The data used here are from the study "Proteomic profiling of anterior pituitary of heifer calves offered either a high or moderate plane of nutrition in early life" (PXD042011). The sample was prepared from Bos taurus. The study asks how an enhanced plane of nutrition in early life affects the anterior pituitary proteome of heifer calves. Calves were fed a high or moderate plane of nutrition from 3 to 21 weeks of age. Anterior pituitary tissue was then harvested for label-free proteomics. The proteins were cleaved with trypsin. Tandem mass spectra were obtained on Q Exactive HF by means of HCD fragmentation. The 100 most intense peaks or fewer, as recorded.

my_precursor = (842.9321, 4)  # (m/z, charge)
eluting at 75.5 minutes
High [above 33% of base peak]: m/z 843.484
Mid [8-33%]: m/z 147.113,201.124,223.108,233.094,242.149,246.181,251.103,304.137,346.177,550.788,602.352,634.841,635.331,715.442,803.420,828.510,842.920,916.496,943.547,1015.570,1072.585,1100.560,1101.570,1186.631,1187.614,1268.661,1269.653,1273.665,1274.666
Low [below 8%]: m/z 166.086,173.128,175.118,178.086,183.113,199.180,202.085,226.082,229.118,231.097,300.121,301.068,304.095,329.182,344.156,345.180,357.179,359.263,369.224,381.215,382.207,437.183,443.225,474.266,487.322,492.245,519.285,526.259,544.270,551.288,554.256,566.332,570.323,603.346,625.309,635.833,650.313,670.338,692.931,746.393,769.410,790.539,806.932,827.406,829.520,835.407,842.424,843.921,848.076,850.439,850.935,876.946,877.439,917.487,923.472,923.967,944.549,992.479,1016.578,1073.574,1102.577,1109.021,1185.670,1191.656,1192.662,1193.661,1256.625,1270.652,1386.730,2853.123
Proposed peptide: KTDKPRPEDKDDLDVTELSNEDLLDQLVK
How sure: 0.99
Competing matches: none
Formula: C143H238N38O55
Theoretical neutral mass: 3367.6995 Da
Precursor error: -0.1 ppm
Backbone bonds with an ion: 16 of 28
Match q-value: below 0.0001
Order taken from the database: K1-D3, K4-P5, R6-D14, T16-E17
Identified fragments:
1273.665	y11
715.442	y6
602.352	y5
943.547	y8
1186.631	y10
147.113	y1
1274.666	y11 isotope
1072.585	y9
828.510	y7
246.181	y2
487.322	y4
570.323	b5
1256.625	y11-NH3
944.549	y8 isotope
827.406	b14++
1386.730	y12
359.263	y3
829.520	y7 isotope
345.180	b3
876.946	b15++
357.179	int. LDQ